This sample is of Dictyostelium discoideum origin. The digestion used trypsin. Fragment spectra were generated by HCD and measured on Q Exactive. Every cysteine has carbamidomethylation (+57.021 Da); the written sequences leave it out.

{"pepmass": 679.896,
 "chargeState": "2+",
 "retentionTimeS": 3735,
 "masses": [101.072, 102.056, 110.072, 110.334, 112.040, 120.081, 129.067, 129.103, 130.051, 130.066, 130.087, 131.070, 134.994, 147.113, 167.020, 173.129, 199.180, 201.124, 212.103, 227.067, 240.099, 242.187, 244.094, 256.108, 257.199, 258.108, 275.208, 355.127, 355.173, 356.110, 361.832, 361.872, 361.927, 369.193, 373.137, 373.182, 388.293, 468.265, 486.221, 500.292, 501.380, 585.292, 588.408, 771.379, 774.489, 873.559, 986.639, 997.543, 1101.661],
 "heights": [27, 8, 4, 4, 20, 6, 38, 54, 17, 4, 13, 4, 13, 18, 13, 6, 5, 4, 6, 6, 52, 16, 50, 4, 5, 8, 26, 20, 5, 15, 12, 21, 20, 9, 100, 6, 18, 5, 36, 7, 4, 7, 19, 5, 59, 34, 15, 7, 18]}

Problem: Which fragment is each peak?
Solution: 373.137 (b3), 774.489 (y6), 129.103 (y1-H2O), 240.099 (b2-H2O), 244.094 (QD internal), 486.221 (b4), 873.559 (y7), 101.072 (Q immonium), 275.208 (y2), 355.127 (b3-H2O), 588.408 (y5), 388.293 (y3), 1101.661 (y9), 147.113 (y1), 130.051 (b1), 242.187 (IK internal), 356.110 (b3-NH3), 986.639 (y8), 130.087 (y1-NH3), 258.108 (b2), 102.056 (a1), 585.292 (b5), 173.129 (SI-CO internal), 257.199 (y2-H2O), 771.379 (b6), 201.124 (SI internal), 501.380 (y4)

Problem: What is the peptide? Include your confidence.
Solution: {"(ac)-SQDLVWSIIKK": 0.99}

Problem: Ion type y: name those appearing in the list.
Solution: y1, y2, y3, y4, y5, y6, y7, y8 and y9.

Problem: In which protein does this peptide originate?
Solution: Large ribosomal subunit protein eL28 (rpl28, Q9GS21), residues 2 to 12.

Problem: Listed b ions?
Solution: b1, b2, b3, b4, b5 and b6.

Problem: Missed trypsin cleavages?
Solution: Uncut after K10; total 1.